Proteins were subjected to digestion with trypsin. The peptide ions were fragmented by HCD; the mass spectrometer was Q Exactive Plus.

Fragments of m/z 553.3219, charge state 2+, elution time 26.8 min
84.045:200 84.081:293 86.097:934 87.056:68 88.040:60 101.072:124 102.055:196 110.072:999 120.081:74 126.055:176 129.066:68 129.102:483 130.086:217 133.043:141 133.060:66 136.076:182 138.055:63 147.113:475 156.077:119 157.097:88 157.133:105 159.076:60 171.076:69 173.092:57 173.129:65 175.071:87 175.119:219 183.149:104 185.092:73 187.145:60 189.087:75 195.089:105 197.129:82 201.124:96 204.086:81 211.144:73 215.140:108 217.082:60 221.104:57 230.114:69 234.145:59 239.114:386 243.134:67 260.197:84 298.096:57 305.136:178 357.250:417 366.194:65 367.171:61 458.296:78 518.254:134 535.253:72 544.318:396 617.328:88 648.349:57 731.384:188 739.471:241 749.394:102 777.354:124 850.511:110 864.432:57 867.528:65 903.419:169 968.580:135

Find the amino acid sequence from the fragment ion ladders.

Precursor m/z = 553.3219, charge = 2+, neutral mass = 1104.629 Da.

With water plus a proton (19.018) as the starting point, the y ladder from the C-terminus reads:
y1 147.113: +128.095 = K
y2 260.197: +113.084 = L/I
y3 357.250: +97.053 = P
y4 458.296: +101.046 = T
y? 739.471: +281.175 = a stretch of undetermined residues
y? 867.528: +128.057 = Q
y? 968.580: +101.052 = T
Step from the last y ion to MH+: 137.06 = H

With a proton (1.007) as the starting point, the b ladder from the N-terminus reads:
b2 239.114: +238.107 = a mass that would fit H + T
b3 367.171: +128.057 = Q
b? 648.349: +281.178 = a stretch of undetermined residues
b? 749.394: +101.045 = T
Whole peptide (MH+, less water) minus the last b ion: 338.23 = a stretch of undetermined residues

These steps get as far as HTQ[281.178 Da]TPLK, leaving the gaps open. Leu and Ile weigh the same, so both are written L.

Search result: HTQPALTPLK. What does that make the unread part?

281.178 = PAL (calculated 281.174)
The peptide's calculated mass is 1104.629 Da.

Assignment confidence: secure
What each peak is: 147.11: y1+ | 260.20: y2+ | 357.25: y3+ | 458.30: y4+ | 739.47: y7+ | 867.53: y8+ | 968.58: y9+ | 239.11: b2+ | 367.17: b3+ | 648.35: b6+ | 749.39: b7+ | 129.10: y1-H2O+ | 130.09: y1-NH3+ | 850.51: y8-NH3+ | 221.10: b2-H2O+ | 731.38: b7-H2O+ | 366.19: b7-H2O++ | 544.32: p-H2O++ | 183.15: internal PL-CO | 187.15: internal LT-CO | 197.13: internal LT-H2O | 211.14: internal PL | 215.14: internal LT | 230.11: internal TQ | 84.05: imm(Q-NH3) | 84.08: imm(K-NH3) | 86.10: imm(L/I) | 101.07: imm(Q) | 110.07: imm(H)